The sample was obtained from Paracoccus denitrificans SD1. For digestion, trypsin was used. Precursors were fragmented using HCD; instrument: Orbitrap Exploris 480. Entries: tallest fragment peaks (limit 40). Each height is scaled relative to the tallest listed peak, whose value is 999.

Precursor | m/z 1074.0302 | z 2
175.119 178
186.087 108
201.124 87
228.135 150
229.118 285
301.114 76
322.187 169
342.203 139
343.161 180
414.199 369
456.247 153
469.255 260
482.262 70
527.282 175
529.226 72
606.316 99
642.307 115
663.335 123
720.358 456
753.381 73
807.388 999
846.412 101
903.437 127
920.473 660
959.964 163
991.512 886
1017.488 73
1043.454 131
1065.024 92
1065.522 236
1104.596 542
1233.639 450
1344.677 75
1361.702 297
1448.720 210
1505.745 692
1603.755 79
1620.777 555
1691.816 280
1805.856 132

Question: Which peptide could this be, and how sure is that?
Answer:
1. IDINADGSQELALSGGHFFR, 99%

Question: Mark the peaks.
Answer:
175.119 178 y1
186.087 108 internal NA
201.124 87 a2
228.135 150 internal IN
229.118 285 b2
301.114 76 internal NAD
322.187 169 y2
342.203 139 b3
343.161 180 internal DIN
414.199 369 internal DINA
456.247 153 b4
469.255 260 y3
482.262 70 ?
527.282 175 b5
529.226 72 ?
606.316 99 y4
642.307 115 b6
663.335 123 y5
720.358 456 y6
753.381 73 y14(2+)
807.388 999 y7
846.412 101 y16(2+)
903.437 127 y17(2+)
920.473 660 y8
959.964 163 y18(2+)
991.512 886 y9
1017.488 73 y19(2+)
1043.454 131 b10
1065.024 92 precursor-H2O(2+)
1065.522 236 precursor-NH3(2+)
1104.596 542 y10
1233.639 450 y11
1344.677 75 y12-NH3
1361.702 297 y12
1448.720 210 y13
1505.745 692 y14
1603.755 79 y15-NH3
1620.777 555 y15
1691.816 280 y16
1805.856 132 y17

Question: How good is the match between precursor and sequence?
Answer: The error is +0.7 ppm relative to the theoretical m/z of 1074.0294.

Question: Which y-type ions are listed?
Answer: y1, y2, y3, y4, y5, y6, y7, y8, y9, y10, y11, y12, y13, y14, y15, y16, y17, y18 and y19.